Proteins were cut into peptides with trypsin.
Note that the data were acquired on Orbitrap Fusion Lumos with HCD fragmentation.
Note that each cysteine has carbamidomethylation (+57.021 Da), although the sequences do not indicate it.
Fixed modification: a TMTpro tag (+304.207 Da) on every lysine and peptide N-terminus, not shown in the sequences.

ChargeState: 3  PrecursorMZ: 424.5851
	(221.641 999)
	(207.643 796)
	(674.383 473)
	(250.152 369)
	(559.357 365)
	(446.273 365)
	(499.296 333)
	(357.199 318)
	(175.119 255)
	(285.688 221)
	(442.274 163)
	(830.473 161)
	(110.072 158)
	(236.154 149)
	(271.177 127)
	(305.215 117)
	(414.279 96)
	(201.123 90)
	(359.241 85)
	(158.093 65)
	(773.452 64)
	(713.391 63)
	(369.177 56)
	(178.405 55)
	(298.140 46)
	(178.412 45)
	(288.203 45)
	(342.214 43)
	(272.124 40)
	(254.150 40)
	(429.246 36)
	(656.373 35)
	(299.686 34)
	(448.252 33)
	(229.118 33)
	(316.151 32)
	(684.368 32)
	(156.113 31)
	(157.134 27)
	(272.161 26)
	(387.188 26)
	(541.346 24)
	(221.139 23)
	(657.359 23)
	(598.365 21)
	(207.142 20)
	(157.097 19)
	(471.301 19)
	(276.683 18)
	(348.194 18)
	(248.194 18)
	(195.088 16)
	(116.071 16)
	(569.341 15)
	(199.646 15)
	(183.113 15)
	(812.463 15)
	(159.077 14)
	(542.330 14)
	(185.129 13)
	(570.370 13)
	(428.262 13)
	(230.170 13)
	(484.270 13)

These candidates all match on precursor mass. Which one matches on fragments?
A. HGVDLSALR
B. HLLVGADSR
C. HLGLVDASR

HGVDLSALR, candidate A. Matched b and y ions by option: 16 for A, 4 for B and 4 for C.

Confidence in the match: high, 99%
Identified fragments: 175.119 (y_1 +R) | 288.203 (y_2 +L) | 359.241 (y_3 +A) | 446.273 (y_4 +S) | 559.357 (y_5 +L) | 674.383 (y_6 +D) | 773.452 (y_7 +V) | 830.473 (y_8 +G) | 442.274 (b_1 +H) | 221.641 (b_1 2+) | 499.296 (b_2 +G) | 250.152 (b_2 2+) | 598.365 (b_3 +V) | 299.686 (b_3 2+) | 713.391 (b_4 +D) | 357.199 (b_4 2+) | 158.093 (y_1-NH3) | 271.177 (y_2-NH3) | 342.214 (y_3-NH3) | 428.262 (y_4-H2O) | 429.246 (y_4-NH3) | 541.346 (y_5-H2O) | 542.330 (y_5-NH3) | 656.373 (y_6-H2O) | 657.359 (y_6-NH3) | 812.463 (y_8-H2O) | 348.194 (b_4-H2O 2+) | 448.252 (b_6-H2O 2+) | 414.279 (a_1) | 471.301 (a_2) | 570.370 (a_3) | 157.097 (internal GV) | 157.134 (internal AL-CO) | 159.077 (internal SA) | 183.113 (internal LS-H2O) | 185.129 (internal AL) | 201.123 (internal LS) | 229.118 (internal DL) | 254.150 (internal LSA-H2O) | 272.124 (internal GVD) | 272.161 (internal LSA) | 298.140 (internal DLS-H2O) | 316.151 (internal DLS) | 387.188 (internal DLSA) | 110.072 (Imm-H) | 305.215 (cleaved tag)